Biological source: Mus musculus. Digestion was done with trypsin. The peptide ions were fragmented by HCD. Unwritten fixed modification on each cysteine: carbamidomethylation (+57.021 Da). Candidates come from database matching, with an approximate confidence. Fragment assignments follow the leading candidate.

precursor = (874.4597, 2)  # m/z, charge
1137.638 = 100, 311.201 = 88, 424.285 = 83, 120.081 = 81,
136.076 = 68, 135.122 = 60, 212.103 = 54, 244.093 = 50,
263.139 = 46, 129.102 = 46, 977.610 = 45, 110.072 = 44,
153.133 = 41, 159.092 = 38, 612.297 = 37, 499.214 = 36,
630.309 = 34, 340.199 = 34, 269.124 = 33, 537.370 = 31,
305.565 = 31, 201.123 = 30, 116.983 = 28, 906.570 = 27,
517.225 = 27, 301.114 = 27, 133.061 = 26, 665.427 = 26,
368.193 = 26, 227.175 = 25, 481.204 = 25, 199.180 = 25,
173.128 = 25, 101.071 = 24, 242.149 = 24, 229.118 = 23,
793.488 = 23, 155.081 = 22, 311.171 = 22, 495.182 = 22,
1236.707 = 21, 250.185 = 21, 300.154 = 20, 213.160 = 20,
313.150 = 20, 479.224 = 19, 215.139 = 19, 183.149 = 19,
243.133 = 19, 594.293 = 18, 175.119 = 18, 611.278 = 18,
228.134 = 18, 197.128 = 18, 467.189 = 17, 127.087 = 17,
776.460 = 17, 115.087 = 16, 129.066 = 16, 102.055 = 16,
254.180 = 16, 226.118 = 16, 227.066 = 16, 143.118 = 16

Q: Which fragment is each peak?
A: 153.133: y1+; 254.180: y2+; 311.201: y3+; 424.285: y4+; 537.370: y5+; 665.427: y6+; 793.488: y7+; 906.570: y8+; 977.610: y9+; 1137.638: y10+; 1236.707: y11+; 244.093: b2+; 301.114: b3+; 611.278: b6+; 135.122: y1-H2O+; 776.460: y7-NH3+; 227.066: b2-NH3+; 495.182: b5-NH3+; 269.124: int(GPN); 311.171: int(PNV); 368.193: int(GPNV); 101.071: immonium Q

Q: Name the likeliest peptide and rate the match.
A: DQGPNVCALQQILGTK[+6.0201] [0.99]